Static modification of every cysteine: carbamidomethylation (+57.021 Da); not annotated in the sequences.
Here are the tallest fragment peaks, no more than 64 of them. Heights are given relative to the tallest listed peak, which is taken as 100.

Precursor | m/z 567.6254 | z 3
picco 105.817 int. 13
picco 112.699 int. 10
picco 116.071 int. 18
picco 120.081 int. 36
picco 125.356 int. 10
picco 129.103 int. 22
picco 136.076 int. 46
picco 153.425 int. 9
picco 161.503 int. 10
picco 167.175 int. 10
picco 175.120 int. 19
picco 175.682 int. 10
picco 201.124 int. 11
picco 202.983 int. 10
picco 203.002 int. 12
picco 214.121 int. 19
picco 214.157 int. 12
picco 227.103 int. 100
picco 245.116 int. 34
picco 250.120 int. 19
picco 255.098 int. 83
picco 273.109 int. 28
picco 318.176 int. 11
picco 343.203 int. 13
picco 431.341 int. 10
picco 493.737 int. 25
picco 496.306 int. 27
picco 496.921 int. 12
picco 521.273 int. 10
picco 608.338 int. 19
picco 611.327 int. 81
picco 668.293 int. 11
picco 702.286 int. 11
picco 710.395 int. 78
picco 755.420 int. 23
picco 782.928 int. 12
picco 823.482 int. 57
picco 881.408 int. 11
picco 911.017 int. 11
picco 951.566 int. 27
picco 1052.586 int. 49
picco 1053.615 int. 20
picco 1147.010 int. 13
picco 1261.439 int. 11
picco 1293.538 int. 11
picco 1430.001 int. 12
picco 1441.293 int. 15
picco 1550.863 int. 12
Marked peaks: {"175.120": "y1 +R", "496.306": "y4 +LHA", "611.327": "y5 +D", "710.395": "y6 +V", "823.482": "y7 +L", "1052.586": "y9 +TQ", "608.338": "y10^2 +Y", "273.109": "b2 +[Acetyl]-TE", "255.098": "b2-H2O", "116.071": "a1", "245.116": "a2", "214.121": "int VN", "136.076": "Y immonium"}
Possible sequences:
1) [Acetyl]-TEVNYTQLVDLHAR 99%
Share of listed intensity explained: 49%; Cleavages seen: 8 of 13; From protein: Phospholipid hydroperoxide glutathione peroxidase GPX4 (GPX4, P36969); Position in protein: 76-89; Organism: Homo sapiens

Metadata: The sample material stems from Homo sapiens. The proteins were cleaved with trypsin. Fragmentation was done with HCD.